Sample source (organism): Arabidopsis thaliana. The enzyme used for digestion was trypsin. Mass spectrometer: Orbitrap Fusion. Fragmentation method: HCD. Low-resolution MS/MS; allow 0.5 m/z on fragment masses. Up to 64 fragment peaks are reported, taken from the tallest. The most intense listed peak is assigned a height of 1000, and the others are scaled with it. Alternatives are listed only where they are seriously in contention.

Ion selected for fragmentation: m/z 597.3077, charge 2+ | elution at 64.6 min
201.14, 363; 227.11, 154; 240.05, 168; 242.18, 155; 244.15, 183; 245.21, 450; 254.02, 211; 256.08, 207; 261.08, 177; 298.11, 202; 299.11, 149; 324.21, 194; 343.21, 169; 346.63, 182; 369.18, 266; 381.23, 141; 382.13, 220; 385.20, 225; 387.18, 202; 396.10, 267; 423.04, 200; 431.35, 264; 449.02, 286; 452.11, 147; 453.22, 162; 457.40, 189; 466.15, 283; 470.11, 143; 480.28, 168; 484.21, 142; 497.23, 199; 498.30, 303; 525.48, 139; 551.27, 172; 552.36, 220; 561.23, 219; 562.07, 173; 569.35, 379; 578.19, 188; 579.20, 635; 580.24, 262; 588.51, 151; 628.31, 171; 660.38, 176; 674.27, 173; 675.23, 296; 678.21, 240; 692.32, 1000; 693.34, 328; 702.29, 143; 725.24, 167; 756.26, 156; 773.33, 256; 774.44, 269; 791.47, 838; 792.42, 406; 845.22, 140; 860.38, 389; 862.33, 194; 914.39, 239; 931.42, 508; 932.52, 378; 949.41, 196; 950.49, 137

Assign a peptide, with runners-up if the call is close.
LSM(ox)TENVASIL [high, 99%]

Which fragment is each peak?
* 201.14 = b2
* 245.21 = y2
* 578.19 = b5
* 588.51 = prec-H2O 2+
* 674.27 = b6-H2O
* 692.32 = b6
* 693.34 = b6 M+1
* 773.33 = b7-H2O
* 791.47 = b7
* 792.42 = b7 M+1
* 862.33 = b8
* 931.42 = b9-H2O
* 932.52 = b9-H2O M+1
* 949.41 = b9
* 950.49 = b9 M+1

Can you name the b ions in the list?
b2, b5, b6, b7, b8 and b9.

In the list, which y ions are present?
y2.